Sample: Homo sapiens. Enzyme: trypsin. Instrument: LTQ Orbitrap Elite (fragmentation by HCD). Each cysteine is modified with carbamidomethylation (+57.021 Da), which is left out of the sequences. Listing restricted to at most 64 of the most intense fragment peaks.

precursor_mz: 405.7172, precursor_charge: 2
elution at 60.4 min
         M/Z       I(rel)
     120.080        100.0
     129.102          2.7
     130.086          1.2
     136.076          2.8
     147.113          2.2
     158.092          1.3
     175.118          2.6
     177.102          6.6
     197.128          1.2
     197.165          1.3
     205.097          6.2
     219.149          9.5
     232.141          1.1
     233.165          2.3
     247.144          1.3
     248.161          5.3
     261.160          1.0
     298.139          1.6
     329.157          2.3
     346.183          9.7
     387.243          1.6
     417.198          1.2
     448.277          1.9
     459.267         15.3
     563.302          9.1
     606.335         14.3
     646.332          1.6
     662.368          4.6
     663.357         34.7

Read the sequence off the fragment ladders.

The precursor sits at m/z 405.7172 with charge 2+, so the neutral mass is 809.420 Da.

y ladder from the C-terminus, baseline water + proton = 19.018:
y1 175.118: +156.100 = R
y2 232.141: +57.023 = G
y3 346.183: +114.042 = N
y4 459.267: +113.084 = L/I
y5 606.335: +147.068 = F
y6 663.357: +57.022 = G
From the last y ion up to MH+: 147.07 = F

Match = FGFLNGR, mass (calc.) = 809.418 Da. The ladders do not distinguish L from I.

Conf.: 99%
Matched peaks:
175.118 y1
232.141 y2
346.183 y3
459.267 y4
606.335 y5
663.357 y6
205.097 b2
158.092 y1-NH3
329.157 y3-NH3
646.332 y6-NH3
177.102 a2
233.165 internal FL-CO
261.160 internal FL
120.080 immonium F